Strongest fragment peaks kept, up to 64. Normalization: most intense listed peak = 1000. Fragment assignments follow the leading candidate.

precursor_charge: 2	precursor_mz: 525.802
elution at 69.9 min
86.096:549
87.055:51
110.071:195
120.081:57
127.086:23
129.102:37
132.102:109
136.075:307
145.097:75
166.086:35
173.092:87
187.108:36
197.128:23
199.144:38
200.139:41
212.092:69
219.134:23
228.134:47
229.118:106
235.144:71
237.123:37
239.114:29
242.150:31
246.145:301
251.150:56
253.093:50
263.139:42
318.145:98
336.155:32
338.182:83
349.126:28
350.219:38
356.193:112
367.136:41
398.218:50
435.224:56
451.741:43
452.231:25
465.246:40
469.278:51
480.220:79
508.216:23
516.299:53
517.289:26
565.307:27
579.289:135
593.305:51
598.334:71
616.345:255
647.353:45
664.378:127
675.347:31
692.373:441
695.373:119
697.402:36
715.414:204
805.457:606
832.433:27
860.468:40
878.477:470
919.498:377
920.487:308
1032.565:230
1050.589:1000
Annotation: y1+ +L = 132.10, y2+ +N = 246.15, b3+ +VLH = 350.22, b4+ +D = 465.25, b5+ +N = 579.29, b6+ +L = 692.37, b7+ +I = 805.46, b8+ +N = 919.50, y2-H2O+ = 228.13, y2-NH3+ = 229.12, b6-NH3+ = 675.35, b8-NH3++ = 451.74, a6+ = 664.38, precursor-NH3++ = 517.29, precursor+ = 1050.59, HDN internal = 367.14, LHDN internal = 480.22, Imm-L/I = 86.10, Imm-N = 87.06, Imm-H = 110.07
Call: VLHDNLINL, probability 0.99
Molecular formula: C47H79N13O14
Monoisotopic mass: 1049.5869 Da
Share of listed intensity explained: 54%
Bond coverage: 6 of 8
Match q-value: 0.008
Protein: Hypermethylated in cancer 2 protein (HIC2, Q96JB3)
Protein positions: 75-83
Species: Homo sapiens
Residues whose order the peaks leave open: V1-H3
Looks chimeric with: ATYVFLHTV, 2+, precursor 525.79. Ions: b2+ = 173.09, y2+ = 219.13, b3+ = 336.16, y3+ = 356.19, b4+ = 435.22, y4+ = 469.28, y5+ = 616.35, b6+ = 695.37, y6+ = 715.41, b7+ = 832.43, y7+ = 878.48

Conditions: The sample was obtained from Homo sapiens. Conditions of this sample: run type: fraction series; strain: SK-N-MC expressing HLA-A*02:01; material: cells; health: Ewing sarcoma; treatment: untreated; extract: HLA class I peptides (bb7.2 immunoprecipitation); fraction: 5. The experiment did not involve protease digestion of the sample. Instrument of acquisition: Orbitrap Fusion.